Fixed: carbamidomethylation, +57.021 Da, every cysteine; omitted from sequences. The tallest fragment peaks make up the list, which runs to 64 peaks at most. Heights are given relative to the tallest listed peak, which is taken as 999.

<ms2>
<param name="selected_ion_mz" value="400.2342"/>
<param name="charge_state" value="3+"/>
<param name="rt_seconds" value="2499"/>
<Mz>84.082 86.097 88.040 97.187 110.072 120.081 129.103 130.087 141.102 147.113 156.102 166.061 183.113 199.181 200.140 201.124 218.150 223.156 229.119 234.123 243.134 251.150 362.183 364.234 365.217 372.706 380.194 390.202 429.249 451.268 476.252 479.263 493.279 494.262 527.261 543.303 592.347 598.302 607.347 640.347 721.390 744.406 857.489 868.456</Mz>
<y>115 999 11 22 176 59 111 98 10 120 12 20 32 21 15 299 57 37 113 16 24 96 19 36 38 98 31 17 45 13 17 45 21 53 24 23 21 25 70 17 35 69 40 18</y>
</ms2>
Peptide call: IDILHLEFAK (prob. 0.99)
Mods: none; Molecular formula: C57H91N13O15; Monoisotopic mass: 1197.6758 Da; Mass error: +4.2 ppm; Backbone bonds with an ion: 9 of 9; Observed mass: 1197.681 Da; Stretches of unproven order: none
Ion assignments: y_1 147.113; y_2 218.150; y_3 365.217; y_3^2 183.113; y_4 494.262; y_5 607.347; y_6 744.406; y_6^2 372.706; y_7 857.489; y_7^2 429.249; y_9^2 543.303; b_2 229.119; b_5 592.347; y_1-18 129.103; y_1-17 130.087; y_2-18 200.140; y_4-18 476.252; a_2 201.124; LH-28 internal 223.156; LE internal 243.134; LH internal 251.150; HLE-18 internal 362.183; ILH internal 364.234; HLE internal 380.194; LEF internal 390.202; DILH internal 479.263; LHLE internal 493.279; HLEF internal 527.261; imm. K-17 84.082; imm. L/I 86.097; imm. D 88.040; imm. H 110.072; imm. F 120.081

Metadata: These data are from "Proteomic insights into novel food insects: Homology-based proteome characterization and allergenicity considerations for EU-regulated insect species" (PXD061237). Recorded for this sample: material: dried whole insect powder. Proteins were proteolysed with trypsin. The spectra were recorded on Q Exactive HF.